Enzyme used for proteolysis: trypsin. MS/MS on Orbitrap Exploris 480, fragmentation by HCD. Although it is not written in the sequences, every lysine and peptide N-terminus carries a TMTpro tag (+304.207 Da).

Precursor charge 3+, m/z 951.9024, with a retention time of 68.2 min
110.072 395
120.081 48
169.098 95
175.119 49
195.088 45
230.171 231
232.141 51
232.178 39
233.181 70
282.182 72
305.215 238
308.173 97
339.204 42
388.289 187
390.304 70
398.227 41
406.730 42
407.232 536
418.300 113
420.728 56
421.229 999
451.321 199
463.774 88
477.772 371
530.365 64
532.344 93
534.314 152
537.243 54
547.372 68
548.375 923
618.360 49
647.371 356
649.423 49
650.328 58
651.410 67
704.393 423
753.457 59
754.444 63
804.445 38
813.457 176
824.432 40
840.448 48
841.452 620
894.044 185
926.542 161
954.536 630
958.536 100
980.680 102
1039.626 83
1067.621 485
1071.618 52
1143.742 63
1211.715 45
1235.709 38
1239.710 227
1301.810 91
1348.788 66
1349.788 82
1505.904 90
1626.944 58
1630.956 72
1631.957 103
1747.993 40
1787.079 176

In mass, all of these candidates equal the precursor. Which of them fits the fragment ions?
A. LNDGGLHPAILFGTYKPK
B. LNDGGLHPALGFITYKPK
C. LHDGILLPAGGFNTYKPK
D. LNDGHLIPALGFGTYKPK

LNDGHLIPALGFGTYKPK, option D. Matched b and y ions by option: 10 for A, 8 for B, 8 for C and 23 for D.

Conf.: 0.99
Fragment matches: 110.072 immonium H; 120.081 immonium F; 169.098 internal-PA; 195.088 internal-GH; 282.182 internal-IPA; 305.215 whole tag; 308.173 internal-GHL; 339.204 internal-PALG; 390.304 a1; 418.300 b1; 421.229 b5(2+); 451.321 y1; 477.772 b6(2+); 530.365 y2-18; 532.344 b2; 534.314 b7(2+); 548.375 y2; 618.360 b9(2+); 647.371 b3; 651.410 y6(2+); 704.393 b4; 753.457 y8(2+); 754.444 internal-GTYK; 813.457 a5; 824.432 b5-17; 841.452 b5; 894.044 y11(2+); 926.542 a6; 954.536 b6; 980.680 y3; 1039.626 a7; 1067.621 b7; 1143.742 y4; 1235.709 b9; 1301.810 y6; 1348.788 b10; 1349.788 b10 13C; 1505.904 y8; 1787.079 y11